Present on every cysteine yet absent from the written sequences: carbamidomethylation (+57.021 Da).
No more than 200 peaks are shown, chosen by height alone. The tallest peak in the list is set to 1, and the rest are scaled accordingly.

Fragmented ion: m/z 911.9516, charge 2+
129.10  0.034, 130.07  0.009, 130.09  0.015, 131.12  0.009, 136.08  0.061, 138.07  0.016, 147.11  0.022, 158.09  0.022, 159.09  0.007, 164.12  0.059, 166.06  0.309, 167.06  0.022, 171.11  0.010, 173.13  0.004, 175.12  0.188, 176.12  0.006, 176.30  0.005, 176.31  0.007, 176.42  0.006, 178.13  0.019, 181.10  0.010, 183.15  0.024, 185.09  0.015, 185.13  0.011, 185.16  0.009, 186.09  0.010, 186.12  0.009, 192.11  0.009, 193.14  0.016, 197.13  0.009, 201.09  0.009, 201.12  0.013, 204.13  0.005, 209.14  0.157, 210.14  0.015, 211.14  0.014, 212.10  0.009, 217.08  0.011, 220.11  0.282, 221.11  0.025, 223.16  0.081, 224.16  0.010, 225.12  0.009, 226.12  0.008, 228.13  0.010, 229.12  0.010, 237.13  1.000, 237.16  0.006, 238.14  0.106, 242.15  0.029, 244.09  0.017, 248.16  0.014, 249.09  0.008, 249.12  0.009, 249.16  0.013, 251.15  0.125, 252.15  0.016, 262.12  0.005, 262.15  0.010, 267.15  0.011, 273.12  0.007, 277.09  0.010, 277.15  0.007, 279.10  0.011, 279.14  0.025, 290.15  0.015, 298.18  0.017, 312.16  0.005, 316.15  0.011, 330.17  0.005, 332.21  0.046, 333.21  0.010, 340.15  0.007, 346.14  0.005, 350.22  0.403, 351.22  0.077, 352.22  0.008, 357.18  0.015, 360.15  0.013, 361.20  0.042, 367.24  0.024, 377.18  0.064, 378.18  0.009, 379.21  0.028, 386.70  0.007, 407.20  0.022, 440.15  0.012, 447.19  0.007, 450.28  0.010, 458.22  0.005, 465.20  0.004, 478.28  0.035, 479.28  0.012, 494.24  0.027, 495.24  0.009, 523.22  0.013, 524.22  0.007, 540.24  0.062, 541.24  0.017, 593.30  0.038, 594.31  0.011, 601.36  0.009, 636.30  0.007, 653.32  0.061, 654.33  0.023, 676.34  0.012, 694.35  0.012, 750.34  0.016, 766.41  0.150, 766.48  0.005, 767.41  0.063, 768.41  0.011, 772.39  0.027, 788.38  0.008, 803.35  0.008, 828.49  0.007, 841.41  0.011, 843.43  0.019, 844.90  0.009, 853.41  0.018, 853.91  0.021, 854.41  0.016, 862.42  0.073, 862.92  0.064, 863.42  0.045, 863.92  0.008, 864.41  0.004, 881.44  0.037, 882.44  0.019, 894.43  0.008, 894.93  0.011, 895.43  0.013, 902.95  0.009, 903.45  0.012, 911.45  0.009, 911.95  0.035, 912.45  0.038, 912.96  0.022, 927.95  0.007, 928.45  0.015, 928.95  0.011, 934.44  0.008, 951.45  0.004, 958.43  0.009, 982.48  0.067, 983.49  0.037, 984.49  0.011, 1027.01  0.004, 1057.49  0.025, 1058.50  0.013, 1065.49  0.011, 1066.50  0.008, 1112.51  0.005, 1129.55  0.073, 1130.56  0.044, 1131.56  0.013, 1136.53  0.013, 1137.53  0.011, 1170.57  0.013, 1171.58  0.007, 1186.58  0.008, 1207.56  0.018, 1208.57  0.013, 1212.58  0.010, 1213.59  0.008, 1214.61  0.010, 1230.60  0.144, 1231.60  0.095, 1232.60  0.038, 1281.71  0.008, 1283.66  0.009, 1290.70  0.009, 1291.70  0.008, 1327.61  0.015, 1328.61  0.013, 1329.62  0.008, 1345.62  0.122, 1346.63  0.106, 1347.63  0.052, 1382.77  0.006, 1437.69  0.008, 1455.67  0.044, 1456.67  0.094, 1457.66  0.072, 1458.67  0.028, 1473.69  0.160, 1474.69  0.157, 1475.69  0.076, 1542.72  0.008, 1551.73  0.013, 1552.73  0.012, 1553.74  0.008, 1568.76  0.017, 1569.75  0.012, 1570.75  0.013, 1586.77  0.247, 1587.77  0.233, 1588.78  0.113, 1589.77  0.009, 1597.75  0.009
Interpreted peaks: 175.12 y1, 290.15 y2, 377.18 y3, 540.24 y4, 653.32 y5, 766.41 y6, 881.44 y7, 982.48 y8, 1129.55 y9, 1230.60 y10, 1345.62 y11, 1473.69 y12, 1586.77 y13, 862.42 y14^2, 237.13 b2, 350.22 b3, 478.28 b4, 593.30 b5, 694.35 b6, 841.41 b7, 1057.49 b9, 1170.57 b10, 1283.66 b11, 158.09 y1-NH3, 273.12 y2-NH3, 360.15 y3-NH3, 523.22 y4-NH3, 636.30 y5-NH3, 864.41 y7-NH3, 1212.58 y10-H2O, 1327.61 y11-H2O, 1455.67 y12-H2O, 1456.67 y12-NH3, 1568.76 y13-H2O, 853.41 y14-H2O^2, 332.21 b3-H2O, 676.34 b6-H2O, 209.14 a2, 450.28 a4, 902.95 precursor-H2O^2, 911.95 precursor^2, 201.12 internal DI-CO, 217.08 internal DT, 223.16 internal HL-CO, 229.12 internal DI, 242.15 internal LQ, 244.09 internal QD, 249.12 internal TF, 249.16 internal LY-CO, 251.15 internal HL, 277.15 internal LY, 312.16 internal TDI-H2O, 330.17 internal TDI, 357.18 internal LQD, 379.21 internal HLQ, 458.22 internal LQDT, 465.20 internal DTFT, 494.24 internal HLQD, 136.08 Imm-Y, 210.14 a2+i, 224.16 internal HL-CO+i, 238.14 b2+i, 252.15 internal HL+i, 333.21 b3-H2O+i, 351.22 b3+i, 352.22 b3+2i, 378.18 y3+i, 479.28 b4+i, 495.24 internal HLQD+i, 524.22 y4-NH3+i, 541.24 y4+i, 594.31 b5+i, 654.33 y5+i, 767.41 y6+i, 768.41 y6+2i, 853.91 y14-H2O^2+i, 854.41 y14-H2O^2+2i, 862.92 y14^2+i, 863.42 y14^2+2i, 863.92 y14^2+3i, 882.44 y7+i, 903.45 precursor-H2O^2+i, 912.45 precursor^2+i, 912.96 precursor^2+2i, 983.49 y8+i, 984.49 y8+2i, 1058.50 b9+i, 1130.56 y9+i, 1131.56 y9+2i, 1171.58 b10+i, 1213.59 y10-H2O+i, 1231.60 y10+i, 1232.60 y10+2i, 1328.61 y11-H2O+i, 1329.62 y11-H2O+2i, 1346.63 y11+i, 1347.63 y11+2i, 1457.66 y12-NH3+i, 1458.67 y12-NH3+2i, 1474.69 y12+i, 1475.69 y12+2i, 1569.75 y13-H2O+i, 1570.75 y13-H2O+2i, 1587.77 y13+i, 1588.78 y13+2i, 1589.77 y13+3i
Candidate sequences:
  VHLQDTFTDILYSDR, firm
Modified residues: none
Monoisotopic mass: 1821.8897 Da
Precursor error: -0.6 ppm
Intensity explained: 77%
Backbone bonds with an ion: 14 of 14
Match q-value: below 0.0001
Measured neutral mass: 1821.889 Da
Order taken from the database: none

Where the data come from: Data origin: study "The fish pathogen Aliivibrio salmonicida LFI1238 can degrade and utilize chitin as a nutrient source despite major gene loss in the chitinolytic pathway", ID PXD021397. The biological source of the sample is Aliivibrio salmonicida LFI1238. Sample conditions: strain: LFI1238; medium: minimal medium with 1% beta-chitin as sole carbon source; time: mid-exponential phase. Digestion: trypsin. How were the spectra acquired? On Q Exactive, using HCD.